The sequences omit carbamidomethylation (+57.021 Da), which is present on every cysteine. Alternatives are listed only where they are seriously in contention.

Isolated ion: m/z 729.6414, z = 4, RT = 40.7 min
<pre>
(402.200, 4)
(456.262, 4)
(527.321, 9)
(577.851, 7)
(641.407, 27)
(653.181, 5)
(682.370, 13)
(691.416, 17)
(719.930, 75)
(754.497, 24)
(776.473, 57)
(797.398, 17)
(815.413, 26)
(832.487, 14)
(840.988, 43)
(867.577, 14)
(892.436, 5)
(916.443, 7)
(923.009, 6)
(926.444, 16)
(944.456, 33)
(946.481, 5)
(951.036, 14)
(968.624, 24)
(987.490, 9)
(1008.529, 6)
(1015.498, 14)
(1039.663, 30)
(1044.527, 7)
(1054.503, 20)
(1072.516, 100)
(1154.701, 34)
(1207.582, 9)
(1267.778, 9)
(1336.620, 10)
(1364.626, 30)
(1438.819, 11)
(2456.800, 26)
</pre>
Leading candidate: EAVRLMDEAGYEIGNLDATLILQRPK 0.99
Modifications: none; Molecular formula: C127H211N35O41S; Calculated monoisotopic mass: 2914.5222 Da; Error: +4.9 ppm; Matched intensity: 88%; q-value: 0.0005; Precursor neutral mass: 2914.536 Da
What each peak is: 641.407 y5, 754.497 y6, 867.577 y7, 968.624 y8, 1039.663 y9, 1154.701 y10, 577.851 y10^2, 1267.778 y11, 691.416 y12^2, 1438.819 y13, 719.930 y13^2, 776.473 y14^2, 840.988 y15^2, 951.036 y17^2, 456.262 b4, 815.413 b7, 944.456 b8, 1015.498 b9, 1072.516 b10, 1364.626 b12, 832.487 y15-17^2, 682.370 b6-18, 797.398 b7-18, 926.444 b8-18, 1054.503 b10-18, 1044.527 a10, 1336.620 a12

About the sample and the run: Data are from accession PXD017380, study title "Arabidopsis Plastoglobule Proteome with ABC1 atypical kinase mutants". Species: Arabidopsis thaliana. Recorded for this sample: strain: Col-0; time: 2.5 weeks growth; medium: soil, 16 hour photoperiod. The proteins were cleaved with trypsin. The mass spectrometer was Q Exactive.